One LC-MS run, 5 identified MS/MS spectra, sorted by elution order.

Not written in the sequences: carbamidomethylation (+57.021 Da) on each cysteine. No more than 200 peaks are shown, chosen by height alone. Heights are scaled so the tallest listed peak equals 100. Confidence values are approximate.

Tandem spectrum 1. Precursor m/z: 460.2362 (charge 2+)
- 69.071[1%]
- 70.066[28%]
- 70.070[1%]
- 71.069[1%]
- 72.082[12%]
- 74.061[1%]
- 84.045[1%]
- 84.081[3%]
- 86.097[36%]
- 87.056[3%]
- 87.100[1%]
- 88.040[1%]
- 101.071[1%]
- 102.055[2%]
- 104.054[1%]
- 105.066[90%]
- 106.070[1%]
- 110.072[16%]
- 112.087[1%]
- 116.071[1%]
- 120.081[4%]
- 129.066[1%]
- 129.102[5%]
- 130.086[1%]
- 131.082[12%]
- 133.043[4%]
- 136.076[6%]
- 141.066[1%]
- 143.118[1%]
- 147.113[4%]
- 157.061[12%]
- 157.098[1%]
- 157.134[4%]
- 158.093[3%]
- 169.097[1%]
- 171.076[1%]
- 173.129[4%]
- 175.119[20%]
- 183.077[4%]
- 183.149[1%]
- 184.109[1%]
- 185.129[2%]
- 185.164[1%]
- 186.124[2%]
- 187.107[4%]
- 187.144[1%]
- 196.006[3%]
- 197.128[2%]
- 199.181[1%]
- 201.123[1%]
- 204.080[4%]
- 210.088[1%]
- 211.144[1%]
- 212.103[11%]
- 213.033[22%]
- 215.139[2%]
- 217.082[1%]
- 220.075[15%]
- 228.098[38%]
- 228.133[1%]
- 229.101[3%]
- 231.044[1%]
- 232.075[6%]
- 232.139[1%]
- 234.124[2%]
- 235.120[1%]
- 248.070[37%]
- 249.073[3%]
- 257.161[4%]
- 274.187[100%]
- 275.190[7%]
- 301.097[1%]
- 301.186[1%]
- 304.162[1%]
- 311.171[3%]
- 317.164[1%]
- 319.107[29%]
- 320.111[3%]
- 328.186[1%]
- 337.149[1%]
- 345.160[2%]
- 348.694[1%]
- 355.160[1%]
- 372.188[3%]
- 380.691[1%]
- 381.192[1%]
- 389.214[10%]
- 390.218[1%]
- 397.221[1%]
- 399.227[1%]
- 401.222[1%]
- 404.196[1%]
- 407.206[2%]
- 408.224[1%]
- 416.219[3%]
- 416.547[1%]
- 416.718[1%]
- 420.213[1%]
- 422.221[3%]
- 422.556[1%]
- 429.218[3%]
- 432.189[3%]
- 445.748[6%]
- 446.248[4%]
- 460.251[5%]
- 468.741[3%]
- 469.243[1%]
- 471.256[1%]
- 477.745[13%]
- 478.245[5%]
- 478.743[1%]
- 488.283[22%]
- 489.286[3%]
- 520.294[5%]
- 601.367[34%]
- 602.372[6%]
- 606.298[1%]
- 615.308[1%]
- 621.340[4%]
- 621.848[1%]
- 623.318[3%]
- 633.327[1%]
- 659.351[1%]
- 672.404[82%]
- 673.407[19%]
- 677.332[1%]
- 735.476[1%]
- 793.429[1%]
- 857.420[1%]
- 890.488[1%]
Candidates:
* SCAIVDVR, 0.99
Monoisotopic mass: 918.4593 Da
Explained intensity: 55%
Matched peaks: 72.082 -> imm. V, 86.097 -> imm. L/I, 87.100 -> imm. L/I M+1, 88.040 -> imm. D, 112.087 -> imm. R-NH3, 133.043 -> imm. C(cam), 157.134 -> internal AI-CO, 158.093 -> y1-NH3, 175.119 -> y1, 185.129 -> internal AI, 204.080 -> internal CA-CO, 220.075 -> a2, 232.075 -> internal CA, 248.070 -> b2, 249.073 -> b2 M+1, 257.161 -> y2-NH3, 274.187 -> y2, 275.190 -> y2 M+1, 301.097 -> b3-H2O, 301.186 -> y5 2+, 319.107 -> b3, 320.111 -> b3 M+1, 328.186 -> internal IVD, 345.160 -> internal CAI, 372.188 -> y3-NH3, 389.214 -> y3, 390.218 -> y3 M+1, 399.227 -> internal AIVD, 404.196 -> a4, 432.189 -> b4, 471.256 -> y4-NH3, 488.283 -> y4, 489.286 -> y4 M+1, 601.367 -> y5, 602.372 -> y5 M+1, 672.404 -> y6, 673.407 -> y6 M+1

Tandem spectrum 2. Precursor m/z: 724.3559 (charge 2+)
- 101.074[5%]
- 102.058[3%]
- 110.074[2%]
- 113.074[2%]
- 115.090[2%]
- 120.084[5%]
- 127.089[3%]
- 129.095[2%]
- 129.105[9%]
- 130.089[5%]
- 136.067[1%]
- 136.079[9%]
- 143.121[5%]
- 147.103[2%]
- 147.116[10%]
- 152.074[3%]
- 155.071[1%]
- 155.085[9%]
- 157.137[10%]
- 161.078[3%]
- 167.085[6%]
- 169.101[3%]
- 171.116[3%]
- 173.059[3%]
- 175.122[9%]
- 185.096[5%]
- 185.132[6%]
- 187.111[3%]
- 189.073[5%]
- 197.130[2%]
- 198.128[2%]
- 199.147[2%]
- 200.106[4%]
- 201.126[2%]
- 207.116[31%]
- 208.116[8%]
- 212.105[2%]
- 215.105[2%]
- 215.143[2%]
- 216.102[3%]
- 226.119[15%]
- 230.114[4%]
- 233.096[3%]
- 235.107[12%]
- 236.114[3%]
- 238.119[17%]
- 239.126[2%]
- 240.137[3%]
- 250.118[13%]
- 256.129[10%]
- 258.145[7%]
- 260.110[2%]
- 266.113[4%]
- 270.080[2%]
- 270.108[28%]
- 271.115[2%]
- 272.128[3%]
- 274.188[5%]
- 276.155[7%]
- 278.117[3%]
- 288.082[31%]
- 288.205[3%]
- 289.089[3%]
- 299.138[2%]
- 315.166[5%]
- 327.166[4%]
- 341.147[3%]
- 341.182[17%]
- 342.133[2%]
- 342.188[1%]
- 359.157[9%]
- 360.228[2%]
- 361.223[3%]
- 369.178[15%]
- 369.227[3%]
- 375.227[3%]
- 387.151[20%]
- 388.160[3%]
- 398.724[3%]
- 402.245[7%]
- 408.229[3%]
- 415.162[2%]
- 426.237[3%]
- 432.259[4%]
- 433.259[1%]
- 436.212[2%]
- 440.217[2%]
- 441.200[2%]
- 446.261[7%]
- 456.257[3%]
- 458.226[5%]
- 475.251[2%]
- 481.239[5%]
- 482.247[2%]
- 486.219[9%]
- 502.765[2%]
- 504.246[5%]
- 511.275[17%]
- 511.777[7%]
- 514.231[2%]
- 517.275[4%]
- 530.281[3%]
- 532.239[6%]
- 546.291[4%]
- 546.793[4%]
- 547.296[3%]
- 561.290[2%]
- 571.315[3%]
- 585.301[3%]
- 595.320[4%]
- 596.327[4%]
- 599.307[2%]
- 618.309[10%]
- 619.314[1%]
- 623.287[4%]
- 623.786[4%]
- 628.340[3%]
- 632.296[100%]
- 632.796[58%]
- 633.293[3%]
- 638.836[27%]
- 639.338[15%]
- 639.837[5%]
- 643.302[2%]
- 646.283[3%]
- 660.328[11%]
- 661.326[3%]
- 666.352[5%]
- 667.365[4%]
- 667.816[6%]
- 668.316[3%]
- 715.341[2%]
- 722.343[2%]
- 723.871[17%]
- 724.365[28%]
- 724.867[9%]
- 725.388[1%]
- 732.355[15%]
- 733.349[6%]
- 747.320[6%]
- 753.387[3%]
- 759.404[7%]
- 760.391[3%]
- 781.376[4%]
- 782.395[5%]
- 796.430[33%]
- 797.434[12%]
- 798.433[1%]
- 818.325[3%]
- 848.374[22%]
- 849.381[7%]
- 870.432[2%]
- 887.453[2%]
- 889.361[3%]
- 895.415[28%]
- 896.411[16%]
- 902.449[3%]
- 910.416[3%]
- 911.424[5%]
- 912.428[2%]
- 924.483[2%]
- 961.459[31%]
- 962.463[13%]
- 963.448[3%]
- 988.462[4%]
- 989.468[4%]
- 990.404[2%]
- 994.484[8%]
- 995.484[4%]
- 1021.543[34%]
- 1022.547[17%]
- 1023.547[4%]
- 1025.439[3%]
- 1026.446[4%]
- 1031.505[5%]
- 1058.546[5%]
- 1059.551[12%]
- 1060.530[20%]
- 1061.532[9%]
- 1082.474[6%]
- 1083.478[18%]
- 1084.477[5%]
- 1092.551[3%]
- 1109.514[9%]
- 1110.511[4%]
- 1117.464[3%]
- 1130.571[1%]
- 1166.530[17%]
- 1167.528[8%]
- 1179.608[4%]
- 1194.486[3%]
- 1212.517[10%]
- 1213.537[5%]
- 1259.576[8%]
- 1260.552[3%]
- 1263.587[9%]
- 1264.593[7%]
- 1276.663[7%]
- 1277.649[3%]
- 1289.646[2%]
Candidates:
* LAPGDVYNGDAVEK, 0.99
Monoisotopic mass: 1446.6991 Da
Explained intensity: 28%
Matched peaks: 226.119 -> internal APG, 258.145 -> y2-H2O, 270.108 -> internal PGD, 276.155 -> y2, 341.147 -> internal APGD, 369.178 -> internal PGDV, 375.227 -> y3, 446.261 -> y4, 532.239 -> internal PGDVY, 561.290 -> y5, 618.309 -> y6, 619.314 -> y6 M+1, 623.287 -> y12-H2O 2+, 623.786 -> y12-NH3 2+, 632.296 -> y12 2+, 632.796 -> y12 2+ M+1, 633.293 -> y12 2+ M+2, 646.283 -> internal PGDVYN, 667.816 -> y13 2+, 668.316 -> y13 2+ M+1, 732.355 -> y7, 895.415 -> y8, 896.411 -> y8 M+1, 994.484 -> y9, 995.484 -> y9 M+1, 1109.514 -> y10, 1110.511 -> y10 M+1, 1166.530 -> y11, 1167.528 -> y11 M+1, 1263.587 -> y12, 1264.593 -> y12 M+1

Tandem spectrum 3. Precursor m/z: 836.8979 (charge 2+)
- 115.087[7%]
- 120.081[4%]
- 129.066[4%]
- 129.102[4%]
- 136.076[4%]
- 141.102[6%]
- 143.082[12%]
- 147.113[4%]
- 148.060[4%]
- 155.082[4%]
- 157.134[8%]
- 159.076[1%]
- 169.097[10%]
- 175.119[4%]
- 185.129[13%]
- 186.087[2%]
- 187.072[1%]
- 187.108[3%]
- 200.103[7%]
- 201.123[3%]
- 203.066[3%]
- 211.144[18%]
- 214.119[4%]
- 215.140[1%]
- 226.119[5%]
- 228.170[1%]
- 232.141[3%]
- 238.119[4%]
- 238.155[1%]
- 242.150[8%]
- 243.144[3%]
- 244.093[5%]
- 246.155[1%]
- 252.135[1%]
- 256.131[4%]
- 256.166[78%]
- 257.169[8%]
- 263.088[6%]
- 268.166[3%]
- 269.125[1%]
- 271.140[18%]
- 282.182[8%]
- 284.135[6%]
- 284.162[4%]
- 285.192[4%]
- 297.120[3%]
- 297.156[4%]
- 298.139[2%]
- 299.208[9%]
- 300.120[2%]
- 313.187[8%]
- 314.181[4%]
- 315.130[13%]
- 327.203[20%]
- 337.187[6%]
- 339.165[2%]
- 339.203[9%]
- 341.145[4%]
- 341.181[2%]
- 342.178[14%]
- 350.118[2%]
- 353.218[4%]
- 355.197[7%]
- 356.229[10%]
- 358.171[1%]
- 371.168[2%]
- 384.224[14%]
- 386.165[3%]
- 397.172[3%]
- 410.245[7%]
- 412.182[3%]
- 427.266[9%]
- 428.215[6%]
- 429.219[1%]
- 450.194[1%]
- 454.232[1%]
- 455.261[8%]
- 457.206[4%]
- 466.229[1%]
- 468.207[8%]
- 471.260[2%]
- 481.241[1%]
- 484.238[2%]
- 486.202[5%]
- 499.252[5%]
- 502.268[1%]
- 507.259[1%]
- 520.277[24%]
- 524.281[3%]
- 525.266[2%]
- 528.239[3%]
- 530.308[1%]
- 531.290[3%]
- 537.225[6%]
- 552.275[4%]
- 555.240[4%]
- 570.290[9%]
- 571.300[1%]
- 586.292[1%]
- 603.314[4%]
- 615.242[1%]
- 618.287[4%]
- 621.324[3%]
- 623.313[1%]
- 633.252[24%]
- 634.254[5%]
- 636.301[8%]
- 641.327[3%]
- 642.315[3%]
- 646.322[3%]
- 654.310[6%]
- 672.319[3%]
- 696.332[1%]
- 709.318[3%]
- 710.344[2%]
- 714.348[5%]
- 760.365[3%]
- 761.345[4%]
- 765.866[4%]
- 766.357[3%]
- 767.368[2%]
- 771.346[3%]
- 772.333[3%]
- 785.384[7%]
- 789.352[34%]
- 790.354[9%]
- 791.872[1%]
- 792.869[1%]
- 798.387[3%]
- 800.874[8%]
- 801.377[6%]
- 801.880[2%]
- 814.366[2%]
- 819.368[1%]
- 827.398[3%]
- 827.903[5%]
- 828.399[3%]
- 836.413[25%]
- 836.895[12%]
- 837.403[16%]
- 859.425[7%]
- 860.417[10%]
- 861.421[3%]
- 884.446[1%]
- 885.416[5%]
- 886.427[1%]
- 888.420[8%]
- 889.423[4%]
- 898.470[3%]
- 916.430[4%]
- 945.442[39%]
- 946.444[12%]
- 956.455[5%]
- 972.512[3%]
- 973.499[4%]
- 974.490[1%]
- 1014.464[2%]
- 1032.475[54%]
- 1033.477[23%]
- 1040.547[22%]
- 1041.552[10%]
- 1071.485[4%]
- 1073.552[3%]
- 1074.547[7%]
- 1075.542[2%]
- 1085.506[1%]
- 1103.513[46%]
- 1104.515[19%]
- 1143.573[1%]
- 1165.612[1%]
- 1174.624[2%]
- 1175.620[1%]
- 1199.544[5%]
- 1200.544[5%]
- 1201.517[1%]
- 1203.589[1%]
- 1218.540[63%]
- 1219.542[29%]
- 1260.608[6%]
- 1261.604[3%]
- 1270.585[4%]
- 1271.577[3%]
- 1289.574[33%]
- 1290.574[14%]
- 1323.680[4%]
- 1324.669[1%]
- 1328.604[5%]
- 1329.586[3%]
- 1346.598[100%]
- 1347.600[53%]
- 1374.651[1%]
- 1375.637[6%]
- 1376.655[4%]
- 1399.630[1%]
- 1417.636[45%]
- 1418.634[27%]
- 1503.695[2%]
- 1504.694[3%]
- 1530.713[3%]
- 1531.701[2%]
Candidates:
* AALAGADASGVRPWSDE, 0.99
Monoisotopic mass: 1671.7853 Da
Explained intensity: 65%
Matched peaks: 115.087 -> a2, 129.066 -> internal AG, 143.082 -> b2, 148.060 -> y1, 157.134 -> internal AL-CO, 159.076 -> internal AS, 185.129 -> internal AL, 187.072 -> internal AD, 200.103 -> internal AGA, 203.066 -> internal SD, 228.170 -> a3, 238.155 -> b3-H2O, 242.150 -> internal LAG, 244.093 -> internal GAD, 256.166 -> b3, 257.169 -> b3 M+1, 263.088 -> y2, 299.208 -> a4, 313.187 -> internal ALAG, 315.130 -> internal AGAD, 327.203 -> b4, 350.118 -> y3, 356.229 -> a5, 384.224 -> b5, 427.266 -> a6, 455.261 -> b6, 486.202 -> internal PWSD, 552.275 -> b7-H2O, 570.290 -> b7, 615.242 -> y5-H2O, 623.313 -> b8-H2O, 633.252 -> y5, 634.254 -> y5 M+1, 641.327 -> b8, 709.318 -> y14 2+, 710.344 -> b9-H2O, 765.866 -> y15 2+, 771.346 -> y6-H2O, 772.333 -> y6-NH3, 785.384 -> b10, 789.352 -> y6, 790.354 -> y6 M+1, 836.895 -> precursor 2+, 837.403 -> precursor 2+ M+1, 884.446 -> b11, 888.420 -> y7, 889.423 -> y7 M+1, 945.442 -> y8, 946.444 -> y8 M+1, 1014.464 -> y9-H2O, 1032.475 -> y9, 1033.477 -> y9 M+1, 1040.547 -> b12, 1041.552 -> b12 M+1, 1085.506 -> y10-H2O, 1103.513 -> y10, 1104.515 -> y10 M+1, 1201.517 -> y11-NH3, 1218.540 -> y11, 1219.542 -> y11 M+1, 1289.574 -> y12, 1290.574 -> y12 M+1, 1323.680 -> b14, 1346.598 -> y13, 1347.600 -> y13 M+1, 1399.630 -> y14-H2O, 1417.636 -> y14, 1418.634 -> y14 M+1, 1530.713 -> y15

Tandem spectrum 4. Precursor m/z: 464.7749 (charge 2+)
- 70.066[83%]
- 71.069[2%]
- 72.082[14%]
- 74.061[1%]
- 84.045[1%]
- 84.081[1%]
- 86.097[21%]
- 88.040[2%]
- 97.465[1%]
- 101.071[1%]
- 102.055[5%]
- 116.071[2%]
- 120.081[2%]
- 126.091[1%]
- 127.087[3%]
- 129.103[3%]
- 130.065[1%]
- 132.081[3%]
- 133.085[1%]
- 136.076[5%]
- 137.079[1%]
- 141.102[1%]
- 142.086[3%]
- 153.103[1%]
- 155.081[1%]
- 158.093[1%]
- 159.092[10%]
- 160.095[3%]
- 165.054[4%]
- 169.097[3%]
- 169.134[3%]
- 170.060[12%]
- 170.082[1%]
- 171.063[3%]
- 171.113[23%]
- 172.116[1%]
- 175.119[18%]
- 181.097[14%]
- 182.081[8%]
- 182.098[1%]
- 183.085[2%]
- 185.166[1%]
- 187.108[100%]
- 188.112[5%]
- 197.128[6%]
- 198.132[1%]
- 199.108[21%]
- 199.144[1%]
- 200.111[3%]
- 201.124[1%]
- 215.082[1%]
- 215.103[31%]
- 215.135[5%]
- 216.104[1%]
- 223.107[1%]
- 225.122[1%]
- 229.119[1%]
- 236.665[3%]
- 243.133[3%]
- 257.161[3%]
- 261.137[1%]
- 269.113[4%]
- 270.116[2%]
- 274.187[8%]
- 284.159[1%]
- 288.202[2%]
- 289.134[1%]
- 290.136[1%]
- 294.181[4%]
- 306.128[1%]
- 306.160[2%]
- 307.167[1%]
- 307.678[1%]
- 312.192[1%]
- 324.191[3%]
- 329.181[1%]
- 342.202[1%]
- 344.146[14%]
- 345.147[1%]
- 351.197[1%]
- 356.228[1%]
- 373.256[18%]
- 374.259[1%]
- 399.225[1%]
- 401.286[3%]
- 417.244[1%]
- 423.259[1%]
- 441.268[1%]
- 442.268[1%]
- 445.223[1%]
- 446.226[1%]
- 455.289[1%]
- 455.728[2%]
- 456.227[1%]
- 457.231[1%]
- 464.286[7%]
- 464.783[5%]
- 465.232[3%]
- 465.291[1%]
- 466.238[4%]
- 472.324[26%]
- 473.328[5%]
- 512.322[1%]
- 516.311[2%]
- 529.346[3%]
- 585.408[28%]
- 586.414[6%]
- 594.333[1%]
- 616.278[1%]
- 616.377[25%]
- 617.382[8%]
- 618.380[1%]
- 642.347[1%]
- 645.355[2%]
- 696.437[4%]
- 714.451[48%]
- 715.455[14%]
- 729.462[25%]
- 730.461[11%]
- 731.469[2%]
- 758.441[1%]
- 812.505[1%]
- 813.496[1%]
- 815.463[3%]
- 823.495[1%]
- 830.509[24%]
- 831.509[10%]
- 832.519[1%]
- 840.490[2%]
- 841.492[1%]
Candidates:
* DVELVVVR, 0.99
Monoisotopic mass: 927.5389 Da
Explained intensity: 48%
Matched peaks: 72.082 -> imm. V, 84.045 -> imm. E-H2O, 86.097 -> imm. L/I, 88.040 -> a1, 102.055 -> imm. E, 158.093 -> y1-NH3, 175.119 -> y1, 187.108 -> a2, 188.112 -> a2 M+1, 199.144 -> internal VV, 201.124 -> internal VE-CO, 215.103 -> b2, 216.104 -> b2 M+1, 225.122 -> internal EL-H2O, 229.119 -> internal VE, 236.665 -> y4 2+, 243.133 -> internal EL, 257.161 -> y2-NH3, 274.187 -> y2, 324.191 -> internal VEL-H2O, 342.202 -> internal VEL, 344.146 -> b3, 345.147 -> b3 M+1, 356.228 -> y3-NH3, 373.256 -> y3, 374.259 -> y3 M+1, 441.268 -> internal VELV, 457.231 -> b4, 472.324 -> y4, 473.328 -> y4 M+1, 585.408 -> y5, 586.414 -> y5 M+1, 696.437 -> y6-H2O, 714.451 -> y6, 715.455 -> y6 M+1
Looks chimeric with: PTISQLIR, 2+, precursor 464.28. Ions: 199.108 -> b2, 288.202 -> y2, 312.192 -> b3, 399.225 -> b4, 401.286 -> y3, 529.346 -> y4, 616.377 -> y5, 729.462 -> y6, 830.509 -> y7

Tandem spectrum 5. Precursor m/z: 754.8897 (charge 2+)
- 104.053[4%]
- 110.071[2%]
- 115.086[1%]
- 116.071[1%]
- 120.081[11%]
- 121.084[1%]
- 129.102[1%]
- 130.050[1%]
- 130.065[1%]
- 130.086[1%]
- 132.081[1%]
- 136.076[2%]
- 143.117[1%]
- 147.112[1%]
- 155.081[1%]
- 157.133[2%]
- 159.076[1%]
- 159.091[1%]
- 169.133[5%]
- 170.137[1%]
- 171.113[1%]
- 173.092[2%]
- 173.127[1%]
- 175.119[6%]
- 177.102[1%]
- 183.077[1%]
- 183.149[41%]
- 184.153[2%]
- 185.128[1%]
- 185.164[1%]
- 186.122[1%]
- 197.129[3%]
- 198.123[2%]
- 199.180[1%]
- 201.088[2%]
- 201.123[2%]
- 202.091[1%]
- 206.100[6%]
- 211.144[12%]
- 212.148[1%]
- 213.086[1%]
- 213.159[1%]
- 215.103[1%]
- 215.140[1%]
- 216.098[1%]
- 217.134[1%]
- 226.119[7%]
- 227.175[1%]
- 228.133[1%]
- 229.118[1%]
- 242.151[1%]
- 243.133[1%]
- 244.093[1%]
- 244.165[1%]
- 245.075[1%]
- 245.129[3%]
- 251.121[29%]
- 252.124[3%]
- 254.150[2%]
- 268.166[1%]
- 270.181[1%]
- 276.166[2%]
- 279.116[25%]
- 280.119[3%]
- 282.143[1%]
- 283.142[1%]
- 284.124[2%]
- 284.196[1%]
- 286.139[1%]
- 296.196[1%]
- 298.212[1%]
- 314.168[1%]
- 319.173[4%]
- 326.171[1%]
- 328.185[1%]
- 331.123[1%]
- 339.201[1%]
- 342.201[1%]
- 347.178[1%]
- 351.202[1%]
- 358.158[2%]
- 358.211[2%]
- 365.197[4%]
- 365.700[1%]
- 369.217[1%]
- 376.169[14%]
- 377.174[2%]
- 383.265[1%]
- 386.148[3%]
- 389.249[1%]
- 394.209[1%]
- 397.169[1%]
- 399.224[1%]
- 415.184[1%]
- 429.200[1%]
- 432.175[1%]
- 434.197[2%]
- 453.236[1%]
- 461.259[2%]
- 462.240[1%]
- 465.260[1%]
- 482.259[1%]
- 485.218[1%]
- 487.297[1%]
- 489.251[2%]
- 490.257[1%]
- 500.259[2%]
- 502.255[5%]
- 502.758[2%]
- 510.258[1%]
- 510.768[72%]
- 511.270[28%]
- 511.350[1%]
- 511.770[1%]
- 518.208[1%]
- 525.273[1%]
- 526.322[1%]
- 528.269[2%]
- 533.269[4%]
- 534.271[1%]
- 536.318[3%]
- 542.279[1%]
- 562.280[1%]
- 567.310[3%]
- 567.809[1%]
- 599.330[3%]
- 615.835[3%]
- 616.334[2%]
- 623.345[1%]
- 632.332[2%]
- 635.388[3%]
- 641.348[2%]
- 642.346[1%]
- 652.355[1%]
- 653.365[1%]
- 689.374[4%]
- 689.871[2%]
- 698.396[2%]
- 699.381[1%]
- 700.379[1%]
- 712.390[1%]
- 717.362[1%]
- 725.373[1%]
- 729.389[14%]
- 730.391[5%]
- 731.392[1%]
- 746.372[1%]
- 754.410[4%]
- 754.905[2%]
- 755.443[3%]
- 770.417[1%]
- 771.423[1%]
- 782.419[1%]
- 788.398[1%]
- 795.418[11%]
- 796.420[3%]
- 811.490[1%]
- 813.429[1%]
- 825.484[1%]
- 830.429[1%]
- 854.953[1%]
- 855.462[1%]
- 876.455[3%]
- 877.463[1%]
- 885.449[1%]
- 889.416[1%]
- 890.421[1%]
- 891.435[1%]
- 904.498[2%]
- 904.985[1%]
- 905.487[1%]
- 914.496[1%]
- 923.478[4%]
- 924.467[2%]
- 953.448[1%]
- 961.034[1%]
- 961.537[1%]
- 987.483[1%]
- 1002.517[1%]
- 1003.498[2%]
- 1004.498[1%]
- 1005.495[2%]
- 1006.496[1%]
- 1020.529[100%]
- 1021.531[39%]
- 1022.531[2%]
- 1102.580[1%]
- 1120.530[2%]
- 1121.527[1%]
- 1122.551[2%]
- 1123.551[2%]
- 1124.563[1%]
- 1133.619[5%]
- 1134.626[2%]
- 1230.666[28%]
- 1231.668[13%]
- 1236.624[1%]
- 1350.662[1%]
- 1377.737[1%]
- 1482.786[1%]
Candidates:
* MFPIPQCVFLTR, 0.99
Monoisotopic mass: 1507.7680 Da
Explained intensity: 76%
Matched peaks: 104.053 -> imm. M, 120.081 -> imm. F, 121.084 -> imm. F M+1, 175.119 -> y1, 183.149 -> internal PI-CO, 184.153 -> internal PI-CO M+1, 197.129 -> internal LT-H2O, 198.123 -> internal PQ-CO, 211.144 -> internal PI, 212.148 -> internal PI M+1, 215.140 -> internal LT, 217.134 -> internal FP-CO, 226.119 -> internal PQ, 245.129 -> internal FP, 251.121 -> a2, 252.124 -> a2 M+1, 276.166 -> y2, 279.116 -> b2, 280.119 -> b2 M+1, 339.201 -> internal IPQ, 358.158 -> b3-H2O, 358.211 -> internal FPI, 376.169 -> b3, 377.174 -> b3 M+1, 386.148 -> internal PQC, 389.249 -> y3, 453.236 -> y7-H2O 2+, 461.259 -> a4, 462.240 -> y7 2+, 485.218 -> internal PQCV, 489.251 -> b4, 490.257 -> b4 M+1, 502.255 -> y8-NH3 2+, 502.758 -> y8-NH3 2+ M+1, 510.768 -> y8 2+, 511.270 -> y8 2+ M+1, 511.770 -> y8 2+ M+2, 536.318 -> y4, 567.310 -> y9 2+, 567.809 -> y9 2+ M+1, 615.835 -> y10 2+, 616.334 -> y10 2+ M+1, 635.388 -> y5, 689.374 -> y11 2+, 689.871 -> y11 2+ M+1, 746.372 -> precursor-NH3 2+, 795.418 -> y6, 796.420 -> y6 M+1, 923.478 -> y7, 1002.517 -> y8-H2O, 1003.498 -> y8-NH3, 1004.498 -> y8-NH3 M+1, 1020.529 -> y8, 1021.531 -> y8 M+1, 1022.531 -> y8 M+2, 1120.530 -> b9, 1121.527 -> b9 M+1, 1133.619 -> y9, 1134.626 -> y9 M+1, 1230.666 -> y10, 1231.668 -> y10 M+1, 1377.737 -> y11

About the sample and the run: Sample: Methylocystis hydrogenophila. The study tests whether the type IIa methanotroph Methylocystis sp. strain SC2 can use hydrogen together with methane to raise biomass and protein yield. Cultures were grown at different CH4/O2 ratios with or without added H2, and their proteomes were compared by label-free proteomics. Cell pellets lysed by sonication in 2% sodium deoxycholate with TCEP at 95 °C, alkylated with iodoacetamide, digested with LysC and trypsin, SDC removed with TFA, C18 desalted; label-free LC-MS/MS on Q Exactive. Sample conditions: strain: SC2; material: cells. For digestion, trypsin was used. Measured on Q Exactive.